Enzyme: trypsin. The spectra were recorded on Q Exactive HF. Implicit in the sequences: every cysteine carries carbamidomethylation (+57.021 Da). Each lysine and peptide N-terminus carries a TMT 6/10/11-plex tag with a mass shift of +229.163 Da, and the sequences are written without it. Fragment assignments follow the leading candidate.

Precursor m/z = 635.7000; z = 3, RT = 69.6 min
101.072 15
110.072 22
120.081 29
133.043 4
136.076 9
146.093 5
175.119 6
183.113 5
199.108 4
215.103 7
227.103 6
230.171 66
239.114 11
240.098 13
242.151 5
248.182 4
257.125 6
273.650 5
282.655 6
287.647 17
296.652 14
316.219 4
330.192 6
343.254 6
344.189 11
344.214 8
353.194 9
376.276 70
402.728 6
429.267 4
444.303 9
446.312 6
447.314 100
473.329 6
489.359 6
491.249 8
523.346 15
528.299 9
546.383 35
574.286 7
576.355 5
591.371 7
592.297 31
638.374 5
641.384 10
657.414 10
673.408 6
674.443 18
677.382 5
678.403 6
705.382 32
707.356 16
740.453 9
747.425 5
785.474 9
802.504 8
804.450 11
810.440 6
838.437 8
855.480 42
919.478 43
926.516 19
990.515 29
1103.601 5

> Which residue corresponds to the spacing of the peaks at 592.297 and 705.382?
Peak-to-peak difference 113.085; matches leucine or isoleucine (L/I), residue mass 113.084.

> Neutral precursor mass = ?
The m/z less the proton mass (1.00728), all multiplied by 3, is 1904.078 Da.

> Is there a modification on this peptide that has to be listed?
Yes. Modification entry: oxidation on M2.

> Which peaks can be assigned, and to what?
immonium Q at 101.072, int VD at 215.103, whole tag at 230.171, int IQ at 242.151, int QQ at 257.125, a1 at 316.219, b1 at 344.214, y1 at 376.276, y2 at 447.314, b2 at 491.249, b3-64 at 528.299, y3 at 546.383, b3-18 at 574.286, b3 at 592.297, b4-64 at 641.384, y4 at 674.443, b4 at 705.382, b5-64 at 740.453, y5-17 at 785.474, y5 at 802.504, b5 at 804.450, b6-64 at 855.480, b6 at 919.478, b7-64 at 926.516, b7 at 990.515, b8 at 1103.601

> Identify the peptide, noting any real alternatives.
NM(ox)TLVDAIQQVAK (0.90)